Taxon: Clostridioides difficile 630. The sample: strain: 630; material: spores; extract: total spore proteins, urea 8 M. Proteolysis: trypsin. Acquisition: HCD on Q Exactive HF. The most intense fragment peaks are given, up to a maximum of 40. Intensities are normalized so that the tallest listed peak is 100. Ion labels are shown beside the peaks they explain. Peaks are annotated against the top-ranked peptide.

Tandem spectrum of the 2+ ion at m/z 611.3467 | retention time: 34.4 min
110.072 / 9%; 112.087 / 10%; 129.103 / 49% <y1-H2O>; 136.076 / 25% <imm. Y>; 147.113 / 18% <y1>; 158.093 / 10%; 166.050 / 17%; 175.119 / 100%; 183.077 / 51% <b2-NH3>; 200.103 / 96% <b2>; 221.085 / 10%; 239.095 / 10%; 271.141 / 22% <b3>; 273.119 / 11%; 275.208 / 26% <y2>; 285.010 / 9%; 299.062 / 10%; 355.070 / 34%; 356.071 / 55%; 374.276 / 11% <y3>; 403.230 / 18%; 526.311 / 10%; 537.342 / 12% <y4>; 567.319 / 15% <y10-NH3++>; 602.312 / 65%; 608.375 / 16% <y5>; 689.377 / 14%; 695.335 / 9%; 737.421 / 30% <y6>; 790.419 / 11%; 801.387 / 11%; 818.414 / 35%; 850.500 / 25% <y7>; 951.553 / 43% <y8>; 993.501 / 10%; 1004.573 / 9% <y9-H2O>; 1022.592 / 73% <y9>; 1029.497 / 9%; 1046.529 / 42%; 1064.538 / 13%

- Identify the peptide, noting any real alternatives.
  1. AQATLEAYVKK | 0.99
Apparently also in the isolation window: RANALYEIDR/2 at m/z 610.82, with y1 175.119, y3 403.230, b5 526.311, b6 689.377, y5 695.335, b7 818.414, y8 993.501, b9 1046.529, y9 1064.538